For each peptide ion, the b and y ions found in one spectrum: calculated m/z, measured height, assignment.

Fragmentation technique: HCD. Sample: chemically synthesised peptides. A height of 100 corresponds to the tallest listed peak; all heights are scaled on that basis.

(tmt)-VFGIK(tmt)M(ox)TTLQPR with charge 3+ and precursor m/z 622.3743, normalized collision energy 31
797.476[50%] [b10^2]
768.942[50%] [y11^2]
676.904[25%] [b8^2]
614.362[100%] [y5]
502.339[50%] [b5^2]
329.239[75%] [b1]
272.172[50%] [y2]
175.119[25%] [y1]

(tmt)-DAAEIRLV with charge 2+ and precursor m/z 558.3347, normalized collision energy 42
771.472[34%] [y7]
729.398[14%] [b5]
700.435[4%] [y6]
629.398[2%] [y5]
616.314[100%] [b4]
500.355[44%] [y4]
499.795[1%] [b7^2]
487.271[45%] [b3]
443.253[23%] [b6^2]
416.234[21%] [b2]
387.271[6%] [y3]
345.197[27%] [b1]
231.170[11%] [y2]
118.086[2%] [y1]

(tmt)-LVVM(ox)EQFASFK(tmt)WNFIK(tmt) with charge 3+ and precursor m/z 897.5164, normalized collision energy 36
1527.909[9%] [y8]
1293.808[15%] [y6]
1101.595[11%] [b14^2]
1028.061[10%] [b13^2]
1002.061[16%] [y12^2]
945.528[17%] [b6]
937.540[41%] [y11^2]
936.550[39%] [y5]
877.999[15%] [b11^2]
873.511[20%] [y10^2]
817.469[9%] [b5]
799.977[15%] [y9^2]
764.458[22%] [y8^2]
750.471[44%] [y4]
720.942[14%] [y7^2]
688.427[10%] [b4]
647.408[18%] [y6^2]
636.428[27%] [y3]
541.391[39%] [b3]
489.360[34%] [y2]
442.323[90%] [b2]
376.276[100%] [y1]
343.254[86%] [b1]

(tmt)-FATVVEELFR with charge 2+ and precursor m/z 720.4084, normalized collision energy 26
1265.698[35%] [b9]
1118.630[42%] [b8]
1063.578[68%] [y9]
1005.545[100%] [b7]
992.541[46%] [y8]
891.493[23%] [y7]
876.503[72%] [b6]
792.425[24%] [y6]
747.460[35%] [b5]
693.357[12%] [y5]
648.392[34%] [b4]
564.314[68%] [y4]
549.323[21%] [b3]
448.276[41%] [b2]
435.271[64%] [y3]
377.239[60%] [b1]
322.187[9%] [y2]
175.119[65%] [y1]

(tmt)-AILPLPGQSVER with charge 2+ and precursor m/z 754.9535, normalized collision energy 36
1208.700[5%] [y11]
1095.616[11%] [y10]
982.532[41%] [y9]
891.586[1%] [b7]
885.479[3%] [y8]
772.395[17%] [y7]
737.512[25%] [b5]
675.342[2%] [y6]
624.428[5%] [b4]
618.321[1%] [y5]
527.375[68%] [b3]
490.262[3%] [y4]
414.291[100%] [b2]
403.230[2%] [y3]
386.701[2%] [y7^2]
304.162[3%] [y2]
301.207[88%] [b1]
175.119[33%] [y1]